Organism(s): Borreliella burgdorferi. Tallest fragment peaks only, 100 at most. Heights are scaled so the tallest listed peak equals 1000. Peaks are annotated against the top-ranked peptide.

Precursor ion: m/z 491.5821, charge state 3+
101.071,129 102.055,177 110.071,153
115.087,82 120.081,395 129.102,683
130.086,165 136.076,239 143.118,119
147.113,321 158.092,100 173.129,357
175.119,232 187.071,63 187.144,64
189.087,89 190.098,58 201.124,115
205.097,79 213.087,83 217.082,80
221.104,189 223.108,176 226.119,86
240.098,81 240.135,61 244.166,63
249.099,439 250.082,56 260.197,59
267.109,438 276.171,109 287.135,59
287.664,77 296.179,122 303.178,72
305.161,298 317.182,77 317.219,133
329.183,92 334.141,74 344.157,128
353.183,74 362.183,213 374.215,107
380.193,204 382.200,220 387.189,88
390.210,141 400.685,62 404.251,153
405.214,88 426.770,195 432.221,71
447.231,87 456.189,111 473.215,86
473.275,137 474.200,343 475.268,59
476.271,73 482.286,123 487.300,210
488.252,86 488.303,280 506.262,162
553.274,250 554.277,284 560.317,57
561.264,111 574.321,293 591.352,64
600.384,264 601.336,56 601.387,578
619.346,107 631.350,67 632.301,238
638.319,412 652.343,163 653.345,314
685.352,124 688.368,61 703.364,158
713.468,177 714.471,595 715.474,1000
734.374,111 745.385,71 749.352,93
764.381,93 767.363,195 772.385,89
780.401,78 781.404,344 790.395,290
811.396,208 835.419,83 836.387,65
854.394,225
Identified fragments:
102.055 imm E
120.081 imm F
129.102 y1-H2O
130.086 y1-NH3
147.113 y1
260.197 y2
276.171 b2
317.219 y3
404.251 y4
405.214 b3
473.275 y5-H2O
488.252 b4-H2O
506.262 b4
574.321 y6-CH4SO
591.352 a5
601.336 b5-H2O
619.346 b5
638.319 y6
688.368 b6-H2O
703.364 y7-CH4SO
749.352 y7-H2O
767.363 y7
790.395 y8-CH4SO
835.419 b7
836.387 y8-H2O
854.394 y8
Proposed peptide: FKETLSEM(ox)SSGIK
Match confidence: firm
Modified residues: oxidation on M8
Chemical formula: C63H105N15O23S
Mass error: +1.1 ppm
Share of listed intensity explained: 27%
Observed mass: 1471.724 Da
Residues whose order the peaks leave open: F1-K2, M8-S9